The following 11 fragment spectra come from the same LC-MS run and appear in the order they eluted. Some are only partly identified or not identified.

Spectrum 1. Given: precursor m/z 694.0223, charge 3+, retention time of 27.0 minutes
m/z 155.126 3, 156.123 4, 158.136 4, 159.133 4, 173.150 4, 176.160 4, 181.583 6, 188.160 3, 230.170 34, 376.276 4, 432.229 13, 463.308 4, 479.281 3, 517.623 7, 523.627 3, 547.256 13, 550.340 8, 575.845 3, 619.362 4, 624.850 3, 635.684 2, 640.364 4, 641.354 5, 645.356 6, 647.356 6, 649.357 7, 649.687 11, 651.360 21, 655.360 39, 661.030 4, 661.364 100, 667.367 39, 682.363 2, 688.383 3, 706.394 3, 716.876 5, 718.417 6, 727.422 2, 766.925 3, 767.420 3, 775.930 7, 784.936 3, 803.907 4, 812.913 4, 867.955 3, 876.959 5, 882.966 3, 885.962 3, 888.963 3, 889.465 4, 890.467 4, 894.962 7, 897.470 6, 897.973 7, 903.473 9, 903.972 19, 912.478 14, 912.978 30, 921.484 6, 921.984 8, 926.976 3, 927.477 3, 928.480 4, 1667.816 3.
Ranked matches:
* [+229.1629]-SDDRESK[+229.1629]SS[+79.9663]SSK[+229.1629] (prob. 0.95)
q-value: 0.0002 | Source protein: Early transcribed membrane protein 4 (PF3D7_0423700, Q8IFM9) | Protein's organism: Plasmodium falciparum
Assignments: tag ion at 230.170, y1 at 376.276, b2 at 432.229, y2 at 463.308, b3 at 547.256, y3 at 550.340, y7-H3PO4++ at 575.845, y4-H3PO4 at 619.362, y8-H3PO4++ at 640.364, parent-H3PO4+++ at 661.364, b8++ at 682.363, y5-H3PO4 at 706.394, b9-H3PO4++ at 716.876, y9-H3PO4++ at 718.417, y10-H3PO4++ at 775.930, b11-H3PO4++ at 803.907

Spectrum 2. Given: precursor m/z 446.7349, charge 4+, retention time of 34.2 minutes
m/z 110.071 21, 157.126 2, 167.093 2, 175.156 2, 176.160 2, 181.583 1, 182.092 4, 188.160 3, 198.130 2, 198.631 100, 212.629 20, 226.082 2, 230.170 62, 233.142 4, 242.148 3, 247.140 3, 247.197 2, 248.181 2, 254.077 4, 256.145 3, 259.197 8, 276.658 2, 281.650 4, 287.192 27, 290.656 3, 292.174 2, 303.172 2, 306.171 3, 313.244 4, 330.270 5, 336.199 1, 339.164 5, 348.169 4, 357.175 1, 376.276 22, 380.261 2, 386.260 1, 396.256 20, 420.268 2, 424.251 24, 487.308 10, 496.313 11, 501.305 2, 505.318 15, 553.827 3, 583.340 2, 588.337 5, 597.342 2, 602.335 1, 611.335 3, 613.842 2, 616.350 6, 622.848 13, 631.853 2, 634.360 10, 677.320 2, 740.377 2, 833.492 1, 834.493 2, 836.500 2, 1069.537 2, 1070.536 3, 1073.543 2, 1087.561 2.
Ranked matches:
* [+229.1629]-GHSS[+79.9663]DK[+229.1629]EEK[+229.1629] (prob. 0.75)
* [+229.1629]-GHS[+79.9663]SDK[+229.1629]EEK[+229.1629] (prob. 0.20)
These differ only in where the modification sits.
Source protein: Putative autophagy-related protein 11 (ATG11, Q8I659) | Protein's organism: Plasmodium falciparum
Assignments (best match): imm H at 110.071, b2++ at 212.629, tag ion at 230.170, b3-H2O++ at 247.140, b3++ at 256.145, a1 at 259.197, b1 at 287.192, b4-H3PO4++ at 290.656, b5-H3PO4++ at 348.169, y1 at 376.276, a2 at 396.256, b2 at 424.251, y2-H2O at 487.308, y4++ at 496.313, y2 at 505.318, y5++ at 553.827, y6-H3PO4++ at 588.337, internal-DK[+229.1629]E at 602.335, y3-H2O at 616.350, y7-H3PO4++ at 631.853, y3 at 634.360

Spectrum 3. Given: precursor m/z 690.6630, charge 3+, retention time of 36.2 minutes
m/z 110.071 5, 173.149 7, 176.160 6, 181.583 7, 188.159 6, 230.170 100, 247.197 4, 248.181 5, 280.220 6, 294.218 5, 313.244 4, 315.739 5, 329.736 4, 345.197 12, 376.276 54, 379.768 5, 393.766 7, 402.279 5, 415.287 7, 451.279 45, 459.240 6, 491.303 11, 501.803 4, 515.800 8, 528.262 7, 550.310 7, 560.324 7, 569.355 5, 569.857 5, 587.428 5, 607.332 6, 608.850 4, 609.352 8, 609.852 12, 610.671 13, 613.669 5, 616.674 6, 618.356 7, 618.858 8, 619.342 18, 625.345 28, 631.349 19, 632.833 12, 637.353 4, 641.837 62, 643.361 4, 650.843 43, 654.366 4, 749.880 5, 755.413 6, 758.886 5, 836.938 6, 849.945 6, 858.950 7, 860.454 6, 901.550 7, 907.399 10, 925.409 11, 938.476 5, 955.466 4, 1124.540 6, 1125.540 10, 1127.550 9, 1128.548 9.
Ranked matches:
* [+229.1629]-K[+229.1629]AQDES[+79.9663]NTS[+79.9663]DK[+229.1629] (prob. 0.80)
* [+229.1629]-K[+229.1629]AQDES[+79.9663]NT[+79.9663]SDK[+229.1629] (prob. 0.15)
These differ only in where the modification sits.
Source protein: CCAAT-box DNA binding protein subunit B (PF3D7_0618000, C6KT20) | Protein's organism: Plasmodium falciparum
Assignments (best match): tag ion at 230.170, b1++ at 294.218, b2++ at 329.736, y1 at 376.276, b3++ at 393.766, b4++ at 451.279, y2 at 491.303, b5++ at 515.800, b6-H3PO4++ at 550.310, y3-H3PO4 at 560.324, b1 at 587.428, b7-H3PO4++ at 607.332, b4 at 901.550

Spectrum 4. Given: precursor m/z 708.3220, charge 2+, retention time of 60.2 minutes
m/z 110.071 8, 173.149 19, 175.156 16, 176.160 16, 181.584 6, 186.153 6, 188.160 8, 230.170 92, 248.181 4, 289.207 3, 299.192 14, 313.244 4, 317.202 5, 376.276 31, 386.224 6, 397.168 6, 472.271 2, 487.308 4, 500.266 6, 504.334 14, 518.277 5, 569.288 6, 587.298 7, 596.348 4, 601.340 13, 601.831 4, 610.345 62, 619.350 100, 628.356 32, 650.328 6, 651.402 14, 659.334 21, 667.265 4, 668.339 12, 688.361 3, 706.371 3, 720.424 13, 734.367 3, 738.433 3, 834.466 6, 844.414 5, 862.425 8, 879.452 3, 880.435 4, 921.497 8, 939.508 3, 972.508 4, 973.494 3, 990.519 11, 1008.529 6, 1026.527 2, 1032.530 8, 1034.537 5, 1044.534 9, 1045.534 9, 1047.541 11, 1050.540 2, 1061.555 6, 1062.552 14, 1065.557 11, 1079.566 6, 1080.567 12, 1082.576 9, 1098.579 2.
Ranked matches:
* [+229.1629]-S[+79.9663]SNS[+79.9663]FQK[+229.1629] (prob. 0.95)
Source protein: Inner membrane complex protein 1c, putative (PF3D7_1003600, Q8IK01) | Protein's organism: Plasmodium falciparum
Assignments: tag ion at 230.170, y1 at 376.276, b2-H3PO4 at 386.224, b1 at 397.168, y2-NH3 at 487.308, b3-H3PO4 at 500.266, y2 at 504.334, y3 at 651.402, parent-H3PO4++ at 659.334, b4-H3PO4 at 667.265, y4-H3PO4 at 720.424, y5-H3PO4 at 834.466, y6-H3PO4 at 921.497

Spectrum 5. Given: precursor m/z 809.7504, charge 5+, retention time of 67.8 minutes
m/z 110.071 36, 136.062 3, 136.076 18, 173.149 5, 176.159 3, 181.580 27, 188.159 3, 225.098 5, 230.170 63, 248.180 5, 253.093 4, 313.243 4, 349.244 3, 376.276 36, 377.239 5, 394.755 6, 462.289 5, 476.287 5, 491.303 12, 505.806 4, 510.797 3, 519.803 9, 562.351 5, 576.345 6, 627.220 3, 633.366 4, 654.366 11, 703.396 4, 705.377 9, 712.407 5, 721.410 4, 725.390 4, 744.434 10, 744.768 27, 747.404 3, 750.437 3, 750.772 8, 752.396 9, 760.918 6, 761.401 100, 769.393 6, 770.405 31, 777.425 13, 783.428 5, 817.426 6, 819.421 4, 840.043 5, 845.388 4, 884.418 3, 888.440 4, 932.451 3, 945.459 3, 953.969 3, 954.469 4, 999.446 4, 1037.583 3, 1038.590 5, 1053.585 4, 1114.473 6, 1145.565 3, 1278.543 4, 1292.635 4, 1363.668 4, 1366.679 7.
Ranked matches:
* [+229.1629]-K[+229.1629]NSYSLNS[+79.9663]DNNNDHMQDDHYDDDDYDK[+229.1629] (prob. 0.95)
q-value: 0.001 | Source protein: AP complex subunit beta (PF3D7_0528100, Q8I3I6) | Protein's organism: Plasmodium falciparum
Assignments: imm H at 110.071, imm Y at 136.076, tag ion at 230.170, y1 at 376.276, b3++ at 394.755, b4++ at 476.287, y2 at 491.303, b5-H2O++ at 510.797, b5++ at 519.803, b6++ at 576.345, b7++ at 633.366, y3 at 654.366, b9-H3PO4++ at 725.390, y4 at 769.393, y5 at 884.418, b13-H3PO4++ at 953.969, b13-H3PO4++ isotope at 954.469, y6 at 999.446, b5 at 1038.590, y7 at 1114.473

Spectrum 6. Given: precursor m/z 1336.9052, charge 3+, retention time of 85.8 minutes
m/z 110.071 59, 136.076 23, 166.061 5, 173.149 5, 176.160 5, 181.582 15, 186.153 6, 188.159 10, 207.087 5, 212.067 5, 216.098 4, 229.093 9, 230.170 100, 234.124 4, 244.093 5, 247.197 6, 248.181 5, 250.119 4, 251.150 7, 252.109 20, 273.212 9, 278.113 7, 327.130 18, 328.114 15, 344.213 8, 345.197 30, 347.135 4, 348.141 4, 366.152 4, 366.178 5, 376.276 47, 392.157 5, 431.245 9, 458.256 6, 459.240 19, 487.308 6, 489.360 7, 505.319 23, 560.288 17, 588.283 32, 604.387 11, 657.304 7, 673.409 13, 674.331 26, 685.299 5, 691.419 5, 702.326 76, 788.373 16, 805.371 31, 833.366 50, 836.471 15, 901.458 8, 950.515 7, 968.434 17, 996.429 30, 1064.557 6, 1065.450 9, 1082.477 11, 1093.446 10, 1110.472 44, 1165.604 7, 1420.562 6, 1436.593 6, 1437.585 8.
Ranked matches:
* [+229.1629]-DNENMYNPNDIHNNNYNNYYTNNYS[+79.9663]VEK[+229.1629] (prob. 0.99)
Source protein: Inner membrane complex protein 1e, putative (PF3D7_0304100, O97229) | Protein's organism: Plasmodium falciparum
Assignments: imm H at 110.071, imm Y at 136.076, internal-TN at 216.098, internal-NN at 229.093, tag ion at 230.170, internal-NE at 244.093, internal-YN-CO at 250.119, internal-IH at 251.150, internal-HN at 252.109, internal-YN at 278.113, internal-PND at 327.130, b1 at 345.197, internal-HNN at 366.152, internal-DIH at 366.178, y1 at 376.276, internal-NNY at 392.157, a2 at 431.245, b2 at 459.240, y2-H2O at 487.308, y2 at 505.319, a3 at 560.288, b3 at 588.283, y3 at 604.387, y4-H3PO4 at 673.409, a4 at 674.331, b4-NH3 at 685.299, b4 at 702.326, a5 at 805.371, b5 at 833.366, y5-H3PO4 at 836.471, y6-H3PO4 at 950.515, a6 at 968.434, b6 at 996.429, y7-H3PO4 at 1064.557, a7 at 1082.477, b7-NH3 at 1093.446, b7 at 1110.472, y8-H3PO4 at 1165.604, b10 at 1436.593, b10 isotope at 1437.585

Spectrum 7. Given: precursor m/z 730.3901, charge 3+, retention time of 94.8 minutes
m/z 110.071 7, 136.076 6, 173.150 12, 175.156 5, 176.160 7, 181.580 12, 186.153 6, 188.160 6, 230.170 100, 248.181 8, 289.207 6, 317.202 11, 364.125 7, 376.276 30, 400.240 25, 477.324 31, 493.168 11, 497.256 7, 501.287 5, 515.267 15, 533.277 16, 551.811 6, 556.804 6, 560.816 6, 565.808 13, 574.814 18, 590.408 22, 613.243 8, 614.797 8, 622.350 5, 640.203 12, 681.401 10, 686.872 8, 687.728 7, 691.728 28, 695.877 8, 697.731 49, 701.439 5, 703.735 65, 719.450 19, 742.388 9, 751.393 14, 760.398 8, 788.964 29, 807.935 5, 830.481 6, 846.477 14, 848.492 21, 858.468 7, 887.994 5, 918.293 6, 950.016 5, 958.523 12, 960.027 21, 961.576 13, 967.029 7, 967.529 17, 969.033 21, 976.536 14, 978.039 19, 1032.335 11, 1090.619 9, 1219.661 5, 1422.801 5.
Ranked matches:
* [+229.1629]-ST[+79.9663]DK[+229.1629]EEIEELTK[+229.1629] (prob. 0.98)
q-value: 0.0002 | Source protein: CST complex subunit STN1 (PF3D7_1132300, Q8II42) | Protein's organism: Plasmodium falciparum
Assignments: tag ion at 230.170, a1 at 289.207, b1 at 317.202, y1 at 376.276, b2-H3PO4 at 400.240, y2 at 477.324, b5-H3PO4++ at 501.287, b3-H3PO4 at 515.267, b6-H3PO4++ at 565.808, y3 at 590.408, b3 at 613.243, b6++ at 614.797, b7-H3PO4++ at 622.350, b8-H3PO4++ at 686.872, parent-H3PO4+++ at 697.731, y4-H2O at 701.439, y4 at 719.450, b9-H3PO4++ at 751.393, y9++ at 788.964, b10-H3PO4++ at 807.935, y5-H2O at 830.481, y10++ at 846.477, y5 at 848.492, y11-H3PO4++ at 887.994, y6 at 961.576, y7 at 1090.619, y8 at 1219.661

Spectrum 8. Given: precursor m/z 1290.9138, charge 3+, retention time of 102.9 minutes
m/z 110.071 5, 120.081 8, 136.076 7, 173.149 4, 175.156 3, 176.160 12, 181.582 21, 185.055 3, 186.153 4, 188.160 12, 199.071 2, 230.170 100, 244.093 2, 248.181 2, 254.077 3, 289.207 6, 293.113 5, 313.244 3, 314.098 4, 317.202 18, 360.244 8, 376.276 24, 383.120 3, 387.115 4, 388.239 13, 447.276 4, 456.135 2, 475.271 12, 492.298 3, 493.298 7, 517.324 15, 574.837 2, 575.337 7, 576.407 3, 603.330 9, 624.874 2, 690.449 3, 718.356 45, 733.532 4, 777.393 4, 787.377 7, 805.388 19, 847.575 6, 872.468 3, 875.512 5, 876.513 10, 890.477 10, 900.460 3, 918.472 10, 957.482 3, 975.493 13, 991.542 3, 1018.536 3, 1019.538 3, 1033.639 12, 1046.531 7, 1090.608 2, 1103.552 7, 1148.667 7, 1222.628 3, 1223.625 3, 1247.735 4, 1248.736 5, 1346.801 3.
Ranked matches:
* [+229.1629]-SASQDSLGAGFS[+79.9663]DS[+79.9663]DSDSEYEVVDGENK[+229.1629]K[+229.1629] (prob. 0.15)
* [+229.1629]-SASQDSLGAGFS[+79.9663]DSDS[+79.9663]DSEYEVVDGENK[+229.1629]K[+229.1629] (prob. 0.15)
* [+229.1629]-SASQDSLGAGFS[+79.9663]DSDSDS[+79.9663]EYEVVDGENK[+229.1629]K[+229.1629] (prob. 0.10)
* [+229.1629]-SASQDSLGAGFSDS[+79.9663]DS[+79.9663]DSEYEVVDGENK[+229.1629]K[+229.1629] (prob. 0.10)
These differ only in where the modification sits.
Assignments (best match): imm F at 120.081, imm Y at 136.076, tag ion at 230.170, internal-QD at 244.093, a1 at 289.207, internal-EY at 293.113, b1 at 317.202, a2 at 360.244, y1 at 376.276, b2 at 388.239, a3 at 447.276, b3 at 475.271, y5++ at 517.324, y6++ at 574.837, a4 at 575.337, b4 at 603.330, b5 at 718.356, y2 at 733.532, a6 at 777.393, b6-H2O at 787.377, b6 at 805.388, y3 at 847.575, a7 at 890.477, b7-H2O at 900.460, b7 at 918.472, b8-H2O at 957.482, b8 at 975.493, a9 at 1018.536, a9 isotope at 1019.538, y5 at 1033.639, b9 at 1046.531, b10 at 1103.552, y6 at 1148.667, y7 at 1247.735, y7 isotope at 1248.736, y8 at 1346.801

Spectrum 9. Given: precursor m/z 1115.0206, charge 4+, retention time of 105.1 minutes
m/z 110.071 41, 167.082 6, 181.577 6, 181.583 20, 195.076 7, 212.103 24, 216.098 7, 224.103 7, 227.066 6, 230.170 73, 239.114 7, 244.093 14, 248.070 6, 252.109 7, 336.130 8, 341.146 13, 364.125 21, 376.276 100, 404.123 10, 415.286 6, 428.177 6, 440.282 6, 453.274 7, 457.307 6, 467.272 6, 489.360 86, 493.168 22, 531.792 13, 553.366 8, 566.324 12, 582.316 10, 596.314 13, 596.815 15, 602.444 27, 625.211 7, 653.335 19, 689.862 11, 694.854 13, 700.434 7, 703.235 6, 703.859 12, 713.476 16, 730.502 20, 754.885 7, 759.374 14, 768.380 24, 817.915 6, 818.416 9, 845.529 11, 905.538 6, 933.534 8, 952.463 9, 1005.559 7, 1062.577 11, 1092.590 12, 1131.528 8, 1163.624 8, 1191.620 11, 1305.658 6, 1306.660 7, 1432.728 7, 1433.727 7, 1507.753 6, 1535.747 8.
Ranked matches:
* [+229.1629]-ARIFSEEENTEVES[+79.9663]AENNHTNSLNPNESC[+57.0215]DQIIK[+229.1629] (prob. 0.70)
* [+229.1629]-ARIFSEEENTEVESAENNHTNS[+79.9663]LNPNESC[+57.0215]DQIIK[+229.1629] (prob. 0.15)
* [+229.1629]-ARIFSEEENTEVESAENNHT[+79.9663]NSLNPNESC[+57.0215]DQIIK[+229.1629] (prob. 0.10)
These differ only in where the modification sits.
Source protein: Falstatin (ICP, Q8I333) | Protein's organism: Plasmodium falciparum
Assignments (best match): imm H at 110.071, internal-NP at 212.103, internal-NT at 216.098, tag ion at 230.170, internal-HT at 239.114, internal-EN at 244.093, internal-SC[+57.0215] at 248.070, internal-NH at 252.109, internal-PNE at 341.146, y1 at 376.276, internal-C[+57.0215]DQ at 404.123, internal-PNES at 428.177, b2-NH3 at 440.282, b2 at 457.307, b6++ at 467.272, y2 at 489.360, b7++ at 531.792, b3-NH3 at 553.366, b8++ at 596.314, b8++ isotope at 596.815, y3 at 602.444, b9++ at 653.335, b10-H2O++ at 694.854, b4-NH3 at 700.434, internal-PNESC[+57.0215]D at 703.235, b10++ at 703.859, y4-NH3 at 713.476, y4 at 730.502, b11-H2O++ at 759.374, b11++ at 768.380, b12++ at 817.915, b12++ isotope at 818.416, y5 at 845.529, a6 at 905.538, b6 at 933.534, b15-H3PO4++ at 952.463, y6 at 1005.559, b7 at 1062.577, y7 at 1092.590, a8 at 1163.624, b8 at 1191.620, b9 at 1305.658, b9 isotope at 1306.660, y10 at 1432.728, y10 isotope at 1433.727, a11 at 1507.753, b11 at 1535.747

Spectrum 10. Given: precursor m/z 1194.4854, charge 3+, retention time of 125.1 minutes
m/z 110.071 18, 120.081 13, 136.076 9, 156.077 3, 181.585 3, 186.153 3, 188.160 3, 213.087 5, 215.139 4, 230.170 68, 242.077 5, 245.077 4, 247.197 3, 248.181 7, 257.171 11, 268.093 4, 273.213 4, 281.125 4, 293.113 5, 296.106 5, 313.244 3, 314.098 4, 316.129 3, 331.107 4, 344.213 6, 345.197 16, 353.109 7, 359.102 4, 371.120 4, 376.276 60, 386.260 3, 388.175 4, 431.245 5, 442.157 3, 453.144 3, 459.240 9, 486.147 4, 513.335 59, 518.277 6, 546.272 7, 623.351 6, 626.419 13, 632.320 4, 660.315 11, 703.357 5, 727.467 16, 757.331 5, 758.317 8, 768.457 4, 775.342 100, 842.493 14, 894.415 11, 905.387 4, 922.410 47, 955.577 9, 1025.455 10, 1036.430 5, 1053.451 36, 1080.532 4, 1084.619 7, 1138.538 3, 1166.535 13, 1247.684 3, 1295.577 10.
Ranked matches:
* [+229.1629]-DNSNDFMLEGS[+79.9663]DEDDT[+79.9663]C[+57.0215]YELDTLHK[+229.1629] (prob. 0.90)
* [+229.1629]-DNSNDFMLEGS[+79.9663]DEDDTC[+57.0215]Y[+79.9663]ELDTLHK[+229.1629] (prob. 0.05)
These differ only in where the modification sits.
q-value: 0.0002 | Source protein: ABC transporter I family member 1, putative (PF3D7_0319700, O97278) | Protein's organism: Plasmodium falciparum
Assignments (best match): imm H at 110.071, imm F at 120.081, imm Y at 136.076, internal-TL at 215.139, tag ion at 230.170, internal-DE at 245.077, y2++ at 257.171, internal-YE at 293.113, b1 at 345.197, y1 at 376.276, a2 at 431.245, internal-C[+57.0215]YE at 453.144, b2 at 459.240, y2 at 513.335, a3 at 518.277, b3 at 546.272, y3 at 626.419, a4 at 632.320, b4 at 660.315, y4 at 727.467, b5-H2O at 757.331, b5-NH3 at 758.317, b5 at 775.342, y5 at 842.493, a6 at 894.415, b6-NH3 at 905.387, b6 at 922.410, y6 at 955.577, a7 at 1025.455, b7-NH3 at 1036.430, b7 at 1053.451, y7 at 1084.619, a8 at 1138.538, b8 at 1166.535, y8 at 1247.684, b9 at 1295.577

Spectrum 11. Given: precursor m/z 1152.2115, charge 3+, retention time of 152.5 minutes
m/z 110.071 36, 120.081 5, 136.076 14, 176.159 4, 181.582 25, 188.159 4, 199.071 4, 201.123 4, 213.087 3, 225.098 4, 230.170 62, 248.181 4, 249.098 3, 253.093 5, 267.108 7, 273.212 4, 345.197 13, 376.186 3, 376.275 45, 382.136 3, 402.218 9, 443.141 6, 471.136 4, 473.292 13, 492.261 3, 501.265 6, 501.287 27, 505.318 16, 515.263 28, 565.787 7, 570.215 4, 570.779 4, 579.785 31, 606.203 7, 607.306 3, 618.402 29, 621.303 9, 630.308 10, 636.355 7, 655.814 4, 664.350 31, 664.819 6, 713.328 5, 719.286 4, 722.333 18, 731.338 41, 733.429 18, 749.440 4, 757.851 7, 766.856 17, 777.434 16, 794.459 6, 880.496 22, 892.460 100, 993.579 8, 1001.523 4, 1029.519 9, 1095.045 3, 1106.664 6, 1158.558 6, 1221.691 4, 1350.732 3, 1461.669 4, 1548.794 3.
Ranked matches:
* [+229.1629]-DGVYLDHETSDALYT[+79.9663]DEDLLFDLEK[+229.1629] (prob. 0.55)
* [+229.1629]-DGVYLDHETSDALY[+79.9663]TDEDLLFDLEK[+229.1629] (prob. 0.30)
* [+229.1629]-DGVYLDHETS[+79.9663]DALYTDEDLLFDLEK[+229.1629] (prob. 0.10)
* [+229.1629]-DGVYLDHET[+79.9663]SDALYTDEDLLFDLEK[+229.1629] (prob. 0.05)
These differ only in where the modification sits.
Source protein: Ring-infected erythrocyte surface antigen (PF3D7_0102200, Q8I0U6) | Protein's organism: Plasmodium falciparum
Assignments (best match): imm H at 110.071, imm F at 120.081, imm Y at 136.076, internal-DH-CO at 225.098, tag ion at 230.170, internal-HE-H2O at 249.098, internal-DH at 253.093, internal-HE at 267.108, b1 at 345.197, internal-LFD at 376.186, y1 at 376.275, internal-DHE at 382.136, b2 at 402.218, a3 at 473.292, b3 at 501.287, y2 at 505.318, b7++ at 515.263, b8-H2O++ at 570.779, b8++ at 579.785, y3 at 618.402, b9-H2O++ at 621.303, b9++ at 630.308, a4 at 636.355, b4 at 664.350, b10-H2O++ at 664.819, b11-H2O++ at 722.333, b11++ at 731.338, y4 at 733.429, a5 at 749.440, b12-H2O++ at 757.851, b12++ at 766.856, b5 at 777.434, y5 at 880.496, b6 at 892.460, y6 at 993.579, a7 at 1001.523, b7 at 1029.519, y7 at 1106.664, b8 at 1158.558, y8 at 1221.691, y9 at 1350.732, b11 at 1461.669, y11-H3PO4 at 1548.794

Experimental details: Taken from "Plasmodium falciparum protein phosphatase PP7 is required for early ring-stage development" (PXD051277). The sample is from Plasmodium falciparum 3D7. Experimental condition: strain: 3D7 DiCre PP7-HA:loxP; material: schizonts (saponin-lysed parasite pellet); medium: RPMI 1640 with Albumax II in human erythrocytes; extract: SMOAC phosphopeptide enrichment, basic reversed-phase fractionation; tmt channels: vehicle (DMSO) vs rapamycin-induced PP7 disruption, 5 each; fraction: fraction 4. Proteins were proteolysed with trypsin. Fragment spectra were generated by HCD and measured on Orbitrap Eclipse.